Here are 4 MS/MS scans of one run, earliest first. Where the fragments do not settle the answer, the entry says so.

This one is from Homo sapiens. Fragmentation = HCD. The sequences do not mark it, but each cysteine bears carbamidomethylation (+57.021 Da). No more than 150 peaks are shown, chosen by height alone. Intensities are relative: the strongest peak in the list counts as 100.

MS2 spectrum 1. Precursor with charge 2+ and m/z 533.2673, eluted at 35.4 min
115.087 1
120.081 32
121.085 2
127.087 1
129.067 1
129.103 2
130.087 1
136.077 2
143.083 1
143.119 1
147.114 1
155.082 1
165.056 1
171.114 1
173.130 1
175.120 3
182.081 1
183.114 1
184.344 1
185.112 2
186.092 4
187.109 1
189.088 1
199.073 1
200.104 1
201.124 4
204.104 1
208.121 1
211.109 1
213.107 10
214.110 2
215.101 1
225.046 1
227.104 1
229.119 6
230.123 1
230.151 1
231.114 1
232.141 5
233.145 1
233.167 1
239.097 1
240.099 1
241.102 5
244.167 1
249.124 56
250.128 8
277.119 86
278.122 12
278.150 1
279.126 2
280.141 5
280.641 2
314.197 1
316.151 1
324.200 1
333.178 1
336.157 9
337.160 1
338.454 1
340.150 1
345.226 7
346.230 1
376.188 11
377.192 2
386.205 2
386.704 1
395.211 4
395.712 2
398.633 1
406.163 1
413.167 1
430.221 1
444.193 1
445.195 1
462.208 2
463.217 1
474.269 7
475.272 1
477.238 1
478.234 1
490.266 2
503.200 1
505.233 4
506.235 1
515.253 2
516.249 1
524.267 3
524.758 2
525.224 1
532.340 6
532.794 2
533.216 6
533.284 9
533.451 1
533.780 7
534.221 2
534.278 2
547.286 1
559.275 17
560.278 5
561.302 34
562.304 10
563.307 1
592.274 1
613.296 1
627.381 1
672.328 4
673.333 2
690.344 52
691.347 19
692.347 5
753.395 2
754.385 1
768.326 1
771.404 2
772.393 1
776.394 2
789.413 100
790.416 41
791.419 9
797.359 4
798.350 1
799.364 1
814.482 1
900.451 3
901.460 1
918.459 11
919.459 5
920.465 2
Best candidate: FEVESELGR
Assignment confidence: 99%
Runners-up: -
Modified residues: none
Neutral mass: 1064.520 Da
Peak annotations: 175.120 [y1+] | 232.141 [y2+] | 345.226 [y3+] | 474.269 [y4+] | 561.302 [y5+] | 690.344 [y6+] | 789.413 [y7+] | 395.211 [y7++] | 918.459 [y8+] | 277.119 [b2+] | 376.188 [b3+] | 505.233 [b4+] | 672.328 [y6-H2O+] | 771.404 [y7-H2O+] | 772.393 [y7-NH3+] | 386.205 [y7-H2O++] | 900.451 [y8-H2O+] | 249.124 [a2+] | 477.238 [a4+] | 524.267 [prec-H2O++] | 524.758 [prec-NH3++] | 143.119 [int(LG-CO)] | 171.114 [int(LG)] | 201.124 [int(EV-CO)] | 211.109 [int(EV-H2O)] | 229.119 [int(EV)] | 316.151 [int(VES)] | 445.195 [int(EVES)] | 120.081 [imm(F)] | 121.085 [imm(F) isotope] | 230.123 [int(EV) isotope] | 233.145 [y2+ isotope] | 250.128 [a2+ isotope] | 278.122 [b2+ isotope] | 279.126 [b2+ 2nd isotope] | 346.230 [y3+ isotope] | 377.192 [b3+ isotope] | 386.704 [y7-H2O++ isotope] | 395.712 [y7++ isotope] | 475.272 [y4+ isotope] | 506.235 [b4+ isotope] | 562.304 [y5+ isotope] | 563.307 [y5+ 2nd isotope] | 673.333 [y6-H2O+ isotope] | 691.347 [y6+ isotope] | 692.347 [y6+ 2nd isotope] | 790.416 [y7+ isotope] | 791.419 [y7+ 2nd isotope] | 901.460 [y8-H2O+ isotope] | 919.459 [y8+ isotope] | 920.465 [y8+ 2nd isotope]

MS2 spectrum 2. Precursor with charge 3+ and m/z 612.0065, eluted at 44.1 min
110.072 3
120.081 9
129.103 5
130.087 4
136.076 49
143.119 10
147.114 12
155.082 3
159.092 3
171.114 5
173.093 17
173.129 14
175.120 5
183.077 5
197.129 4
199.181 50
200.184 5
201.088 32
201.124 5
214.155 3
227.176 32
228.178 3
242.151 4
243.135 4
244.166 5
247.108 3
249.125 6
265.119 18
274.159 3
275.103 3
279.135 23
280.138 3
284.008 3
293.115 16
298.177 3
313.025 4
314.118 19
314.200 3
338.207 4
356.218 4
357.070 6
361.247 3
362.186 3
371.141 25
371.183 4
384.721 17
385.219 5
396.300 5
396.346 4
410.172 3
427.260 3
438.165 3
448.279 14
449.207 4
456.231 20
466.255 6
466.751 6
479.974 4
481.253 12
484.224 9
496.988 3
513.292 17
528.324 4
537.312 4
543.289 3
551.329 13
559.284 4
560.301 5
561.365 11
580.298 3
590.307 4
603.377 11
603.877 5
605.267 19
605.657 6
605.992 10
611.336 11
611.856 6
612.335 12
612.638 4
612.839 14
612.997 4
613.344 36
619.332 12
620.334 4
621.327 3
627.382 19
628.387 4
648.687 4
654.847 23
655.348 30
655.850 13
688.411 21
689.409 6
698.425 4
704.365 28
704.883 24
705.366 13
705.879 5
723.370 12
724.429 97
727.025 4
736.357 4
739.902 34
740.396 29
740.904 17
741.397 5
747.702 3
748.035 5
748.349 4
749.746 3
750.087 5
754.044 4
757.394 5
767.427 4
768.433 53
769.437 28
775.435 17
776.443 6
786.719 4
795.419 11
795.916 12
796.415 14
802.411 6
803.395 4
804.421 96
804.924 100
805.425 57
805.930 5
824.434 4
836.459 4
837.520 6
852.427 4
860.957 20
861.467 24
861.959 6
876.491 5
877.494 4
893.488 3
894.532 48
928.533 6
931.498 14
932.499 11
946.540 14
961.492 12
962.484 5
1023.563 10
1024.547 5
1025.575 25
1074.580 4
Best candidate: LLEAVSFLHANN[Deamidated]IVHR
Assignment confidence: 55%
Runners-up: LLEAVSFLHAN[Deamidated]NIVHR - 45%
Too few site-determining ions to place the modification firmly.
Neutral mass: 1832.998 Da
Peak annotations (best match): 175.120 [y1+] | 824.434 [y7+] | 961.492 [y8+] | 481.253 [y8++] | 1074.580 [y9+] | 654.847 [y11++] | 739.902 [y13++] | 804.421 [y14++] | 860.957 [y15++] | 227.176 [b2+] | 356.218 [b3+] | 427.260 [b4+] | 795.419 [y14-H2O++] | 795.916 [y14-NH3++] | 338.207 [b3-H2O+] | 199.181 [a2+] | 605.992 [prec-H2O+++] | 110.072 [imm(H)] | 120.081 [imm(F)] | 200.184 [a2+ isotope] | 228.178 [b2+ isotope] | 655.348 [y11++ isotope] | 655.850 [y11++ 2nd isotope] | 740.396 [y13++ isotope] | 740.904 [y13++ 2nd isotope] | 796.415 [y14-NH3++ isotope] | 804.924 [y14++ isotope] | 805.425 [y14++ 2nd isotope] | 805.930 [y14++ 3rd isotope]

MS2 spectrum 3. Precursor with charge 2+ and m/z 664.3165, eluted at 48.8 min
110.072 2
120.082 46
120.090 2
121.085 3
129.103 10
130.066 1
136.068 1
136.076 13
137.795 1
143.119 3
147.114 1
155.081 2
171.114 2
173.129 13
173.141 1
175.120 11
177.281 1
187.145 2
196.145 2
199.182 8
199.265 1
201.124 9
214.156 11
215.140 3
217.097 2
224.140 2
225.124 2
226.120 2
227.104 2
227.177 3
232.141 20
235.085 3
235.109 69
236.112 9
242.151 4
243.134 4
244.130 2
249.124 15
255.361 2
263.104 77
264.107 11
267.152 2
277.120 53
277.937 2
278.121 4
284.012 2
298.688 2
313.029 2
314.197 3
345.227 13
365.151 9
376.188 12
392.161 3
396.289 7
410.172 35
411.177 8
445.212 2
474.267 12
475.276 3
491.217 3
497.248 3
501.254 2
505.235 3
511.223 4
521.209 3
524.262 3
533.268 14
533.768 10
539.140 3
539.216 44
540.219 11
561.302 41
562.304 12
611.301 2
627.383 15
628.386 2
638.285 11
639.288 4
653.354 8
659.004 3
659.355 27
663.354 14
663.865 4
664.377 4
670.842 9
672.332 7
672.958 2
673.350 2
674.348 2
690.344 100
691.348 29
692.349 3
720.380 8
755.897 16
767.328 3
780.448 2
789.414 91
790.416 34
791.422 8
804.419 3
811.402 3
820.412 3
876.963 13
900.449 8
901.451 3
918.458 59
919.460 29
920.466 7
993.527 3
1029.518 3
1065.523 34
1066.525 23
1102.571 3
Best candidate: DFFEVESELGR
Assignment confidence: 99%
Runners-up: -
Modified residues: none
Neutral mass: 1326.618 Da
Peak annotations: 175.120 [y1+] | 232.141 [y2+] | 345.227 [y3+] | 474.267 [y4+] | 561.302 [y5+] | 690.344 [y6+] | 789.414 [y7+] | 918.458 [y8+] | 1065.523 [y9+] | 533.268 [y9++] | 263.104 [b2+] | 410.172 [b3+] | 539.216 [b4+] | 638.285 [b5+] | 767.328 [b6+] | 672.332 [y6-H2O+] | 900.449 [y8-H2O+] | 524.262 [y9-H2O++] | 392.161 [b3-H2O+] | 521.209 [b4-H2O+] | 235.109 [a2+] | 511.223 [a4+] | 143.119 [int(LG-CO)] | 171.114 [int(LG)] | 215.140 [int(EL-CO)] | 225.124 [int(EL-H2O)] | 243.134 [int(EL)] | 249.124 [int(FE-CO)] | 277.120 [int(FE)] | 376.188 [int(FEV)] | 505.235 [int(FEVE)] | 120.082 [imm(F)] | 121.085 [imm(F) isotope] | 236.112 [a2+ isotope] | 264.107 [b2+ isotope] | 278.121 [int(FE) isotope] | 411.177 [b3+ isotope] | 533.768 [y9++ isotope] | 540.219 [b4+ isotope] | 562.304 [y5+ isotope] | 639.288 [b5+ isotope] | 691.348 [y6+ isotope] | 692.349 [y6+ 2nd isotope] | 790.416 [y7+ isotope] | 791.422 [y7+ 2nd isotope] | 901.451 [y8-H2O+ isotope] | 919.460 [y8+ isotope] | 920.466 [y8+ 2nd isotope] | 1066.525 [y9+ isotope]

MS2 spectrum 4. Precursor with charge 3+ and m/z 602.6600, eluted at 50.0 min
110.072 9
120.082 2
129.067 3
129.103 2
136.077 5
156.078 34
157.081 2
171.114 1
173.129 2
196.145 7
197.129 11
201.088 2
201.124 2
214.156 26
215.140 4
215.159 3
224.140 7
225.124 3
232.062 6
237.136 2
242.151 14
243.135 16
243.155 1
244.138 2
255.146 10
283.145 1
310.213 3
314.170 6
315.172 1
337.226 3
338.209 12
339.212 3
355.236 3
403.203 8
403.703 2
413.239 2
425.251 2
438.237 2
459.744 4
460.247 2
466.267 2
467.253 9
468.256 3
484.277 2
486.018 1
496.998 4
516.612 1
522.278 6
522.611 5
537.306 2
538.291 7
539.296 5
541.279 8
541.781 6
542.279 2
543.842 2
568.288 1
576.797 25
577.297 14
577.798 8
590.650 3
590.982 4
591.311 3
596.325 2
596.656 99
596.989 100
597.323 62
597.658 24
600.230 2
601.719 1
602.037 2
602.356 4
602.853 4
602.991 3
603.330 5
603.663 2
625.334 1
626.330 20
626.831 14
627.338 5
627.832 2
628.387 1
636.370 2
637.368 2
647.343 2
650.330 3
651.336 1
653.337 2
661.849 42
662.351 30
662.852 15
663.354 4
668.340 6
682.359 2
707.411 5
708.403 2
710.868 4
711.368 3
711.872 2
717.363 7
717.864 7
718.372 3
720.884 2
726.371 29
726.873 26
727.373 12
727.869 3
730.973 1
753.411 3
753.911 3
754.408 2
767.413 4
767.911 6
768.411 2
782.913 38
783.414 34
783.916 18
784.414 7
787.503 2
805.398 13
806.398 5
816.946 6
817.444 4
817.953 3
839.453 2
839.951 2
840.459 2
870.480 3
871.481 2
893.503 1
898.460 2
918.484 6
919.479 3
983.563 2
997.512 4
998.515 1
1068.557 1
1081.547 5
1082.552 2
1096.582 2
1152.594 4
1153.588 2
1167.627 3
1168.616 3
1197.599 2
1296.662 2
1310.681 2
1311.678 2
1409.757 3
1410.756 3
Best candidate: QILEAVAYLHENGIVH
Assignment confidence: 99%
Runners-up: -
Modified residues: none
Neutral mass: 1804.958 Da
Peak annotations: 156.078 [y1+] | 255.146 [y2+] | 425.251 [y4+] | 668.340 [y6+] | 805.398 [y7+] | 403.203 [y7++] | 918.484 [y8+] | 459.744 [y8++] | 1081.547 [y9+] | 541.279 [y9++] | 1152.594 [y10+] | 576.797 [y10++] | 626.330 [y11++] | 661.849 [y12++] | 726.371 [y13++] | 782.913 [y14++] | 522.278 [y14+++] | 839.453 [y15++] | 242.151 [b2+] | 355.236 [b3+] | 484.277 [b4+] | 237.136 [y2-H2O+] | 650.330 [y6-H2O+] | 568.288 [y10-NH3++] | 653.337 [y12-NH3++] | 717.363 [y13-H2O++] | 224.140 [b2-H2O+] | 225.124 [b2-NH3+] | 337.226 [b3-H2O+] | 338.209 [b3-NH3+] | 466.267 [b4-H2O+] | 467.253 [b4-NH3+] | 537.306 [b5-H2O+] | 538.291 [b5-NH3+] | 636.370 [b6-H2O+] | 707.411 [b7-H2O+] | 708.403 [b7-NH3+] | 870.480 [b8-H2O+] | 983.563 [b9-H2O+] | 625.334 [b11-H2O++] | 682.359 [b12-H2O++] | 710.868 [b13-H2O++] | 767.413 [b14-H2O++] | 816.946 [b15-H2O++] | 214.156 [a2+] | 596.656 [prec-H2O+++] | 171.114 [int(AV)] | 201.088 [int(EA)] | 215.140 [int(LE-CO)] | 243.135 [int(LE)] | 314.170 [int(LEA)] | 413.239 [int(LEAV)] | 110.072 [imm(H)] | 136.077 [imm(Y)] | 157.081 [y1+ isotope] | 215.159 [a2+ isotope] | 243.155 [b2+ isotope] | 244.138 [int(LE) isotope] | 315.172 [int(LEA) isotope] | 339.212 [b3-NH3+ isotope] | 403.703 [y7++ isotope] | 460.247 [y8++ isotope] | 468.256 [b4-NH3+ isotope] | 522.611 [y14+++ isotope] | 539.296 [b5-NH3+ isotope] | 541.781 [y9++ isotope] | 542.279 [y9++ 2nd isotope] | 577.297 [y10++ isotope] | 577.798 [y10++ 2nd isotope] | 596.989 [prec-H2O+++ isotope] | 597.323 [prec-H2O+++ 2nd isotope] | 597.658 [prec-H2O+++ 3rd isotope] | 626.831 [y11++ isotope] | 627.338 [y11++ 2nd isotope] | 651.336 [y6-H2O+ isotope] | 662.351 [y12++ isotope] | 662.852 [y12++ 2nd isotope] | 663.354 [y12++ 3rd isotope] | 711.368 [b13-H2O++ isotope] | 711.872 [b13-H2O++ 2nd isotope] | 717.864 [y13-H2O++ isotope] | 718.372 [y13-H2O++ 2nd isotope] | 726.873 [y13++ isotope] | 727.373 [y13++ 2nd isotope] | 727.869 [y13++ 3rd isotope] | 767.911 [b14-H2O++ isotope] | 768.411 [b14-H2O++ 2nd isotope] | 783.414 [y14++ isotope] | 783.916 [y14++ 2nd isotope] | 784.414 [y14++ 3rd isotope] | 806.398 [y7+ isotope] | 817.444 [b15-H2O++ isotope] | 817.953 [b15-H2O++ 2nd isotope] | 839.951 [y15++ isotope] | 840.459 [y15++ 2nd isotope] | 871.481 [b8-H2O+ isotope] | 919.479 [y8+ isotope] | 1082.552 [y9+ isotope] | 1153.588 [y10+ isotope]